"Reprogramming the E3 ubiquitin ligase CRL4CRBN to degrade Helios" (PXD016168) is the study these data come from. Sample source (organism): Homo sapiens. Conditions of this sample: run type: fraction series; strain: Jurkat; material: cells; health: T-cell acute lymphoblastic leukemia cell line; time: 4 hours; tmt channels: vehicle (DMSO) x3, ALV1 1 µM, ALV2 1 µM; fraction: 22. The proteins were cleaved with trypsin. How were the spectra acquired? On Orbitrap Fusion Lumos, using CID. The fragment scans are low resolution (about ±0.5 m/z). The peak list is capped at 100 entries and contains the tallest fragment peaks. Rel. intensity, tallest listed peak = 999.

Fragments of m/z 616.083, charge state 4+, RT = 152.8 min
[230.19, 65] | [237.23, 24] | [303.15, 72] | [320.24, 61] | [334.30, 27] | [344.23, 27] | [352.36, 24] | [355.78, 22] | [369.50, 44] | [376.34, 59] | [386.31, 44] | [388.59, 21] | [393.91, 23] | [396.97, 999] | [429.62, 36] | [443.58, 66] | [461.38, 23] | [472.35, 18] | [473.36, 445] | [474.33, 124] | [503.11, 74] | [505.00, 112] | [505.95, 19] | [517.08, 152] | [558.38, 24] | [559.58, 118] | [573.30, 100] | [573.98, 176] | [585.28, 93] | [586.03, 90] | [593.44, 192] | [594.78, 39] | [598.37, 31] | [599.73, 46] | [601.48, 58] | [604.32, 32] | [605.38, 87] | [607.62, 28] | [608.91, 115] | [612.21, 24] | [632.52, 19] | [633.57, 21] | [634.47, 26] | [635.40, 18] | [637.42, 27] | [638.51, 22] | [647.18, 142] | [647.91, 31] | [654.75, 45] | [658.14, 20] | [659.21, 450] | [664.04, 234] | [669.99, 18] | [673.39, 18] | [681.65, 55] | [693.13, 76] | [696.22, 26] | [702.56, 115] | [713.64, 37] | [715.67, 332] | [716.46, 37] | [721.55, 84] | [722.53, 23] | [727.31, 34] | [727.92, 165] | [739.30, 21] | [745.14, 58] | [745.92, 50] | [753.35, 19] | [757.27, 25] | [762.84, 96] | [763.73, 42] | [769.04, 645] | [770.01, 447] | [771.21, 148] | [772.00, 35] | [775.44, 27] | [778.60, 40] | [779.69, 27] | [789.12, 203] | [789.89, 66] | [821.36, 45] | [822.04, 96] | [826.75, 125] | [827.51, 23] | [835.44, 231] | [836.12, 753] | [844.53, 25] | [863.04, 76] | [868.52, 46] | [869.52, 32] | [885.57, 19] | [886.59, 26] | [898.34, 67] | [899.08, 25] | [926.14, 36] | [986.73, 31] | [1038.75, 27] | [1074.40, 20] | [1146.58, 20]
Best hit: none found
Observed mass: 2460.303 Da